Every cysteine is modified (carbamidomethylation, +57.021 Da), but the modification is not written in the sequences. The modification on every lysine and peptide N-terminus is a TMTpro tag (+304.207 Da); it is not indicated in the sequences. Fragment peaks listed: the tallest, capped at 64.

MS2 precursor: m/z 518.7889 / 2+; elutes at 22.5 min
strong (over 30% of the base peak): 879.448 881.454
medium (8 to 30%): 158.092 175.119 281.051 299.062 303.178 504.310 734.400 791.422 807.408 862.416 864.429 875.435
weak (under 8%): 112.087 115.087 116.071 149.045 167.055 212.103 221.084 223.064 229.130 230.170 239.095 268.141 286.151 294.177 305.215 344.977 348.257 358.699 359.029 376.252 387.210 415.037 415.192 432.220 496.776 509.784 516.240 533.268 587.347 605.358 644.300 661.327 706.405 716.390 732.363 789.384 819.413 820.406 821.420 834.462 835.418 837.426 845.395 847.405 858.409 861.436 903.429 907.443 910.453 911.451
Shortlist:
  AQTEGAR | confident, 99%
Precursor error: -0.1 ppm
Matched intensity: 27%
Source protein: 2-aminomuconic semialdehyde dehydrogenase (Aldh8a1, Q8BH00)
Observed mass: 1035.563 Da
Order taken from the database: none
Fragment annotation:
175.119 y1
303.178 y3
432.220 y4
533.268 y5
661.327 y6
376.252 b1
504.310 b2
605.358 b3
734.400 b4
791.422 b5
158.092 y1-17
229.130 y2-17
286.151 y3-17
415.192 y4-17
516.240 y5-17
644.300 y6-17
587.347 b3-18
716.390 b4-18
348.257 a1
706.405 a4
509.784 parent-18^2+
112.087 imm R-17
305.215 tag ion

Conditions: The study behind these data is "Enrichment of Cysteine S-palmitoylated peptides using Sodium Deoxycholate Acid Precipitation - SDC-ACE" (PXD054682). Species in the dataset: Acyrthosiphon pisum and Mus musculus. Proteins were cut into peptides with trypsin. Fragmentation | HCD.